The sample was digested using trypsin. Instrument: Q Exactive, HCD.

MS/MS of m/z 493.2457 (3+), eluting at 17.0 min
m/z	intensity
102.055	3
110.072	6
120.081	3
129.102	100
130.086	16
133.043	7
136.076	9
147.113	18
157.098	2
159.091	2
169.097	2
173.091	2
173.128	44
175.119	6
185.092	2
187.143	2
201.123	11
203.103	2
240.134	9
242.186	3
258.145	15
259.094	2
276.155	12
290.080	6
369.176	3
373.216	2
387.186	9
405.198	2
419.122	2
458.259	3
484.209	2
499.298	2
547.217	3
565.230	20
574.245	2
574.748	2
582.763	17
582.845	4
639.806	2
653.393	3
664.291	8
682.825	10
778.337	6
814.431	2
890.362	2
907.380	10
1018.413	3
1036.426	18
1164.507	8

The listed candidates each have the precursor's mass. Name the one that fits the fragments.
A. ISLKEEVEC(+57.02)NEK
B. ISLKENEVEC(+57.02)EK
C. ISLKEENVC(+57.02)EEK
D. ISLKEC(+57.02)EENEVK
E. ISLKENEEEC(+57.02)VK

Answer: C

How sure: 99%
Peak annotations:
  102.06 E immonium
  129.10 y1-H2O
  130.09 y1-NH3
  133.04 C(cam) immonium
  147.11 y1
  173.13 a2
  201.12 b2
  203.10 y3(2+)
  242.19 internal-LK
  258.15 y2-H2O
  259.09 internal-EE
  276.16 y2
  290.08 internal-C(+57.02)E
  387.19 y3-H2O
  405.20 y3
  419.12 internal-C(+57.02)EE
  458.26 internal-SLKE
  547.22 y4-H2O
  565.23 y4
  574.25 y9-NH3(2+)
  574.75 y9-NH3(2+) M+1
  582.76 y9(2+)
  664.29 y5
  682.83 y11(2+)
  778.34 y6
  814.43 b7
  890.36 y7-NH3
  907.38 y7
  1018.41 y8-H2O
  1036.43 y8
  1164.51 y9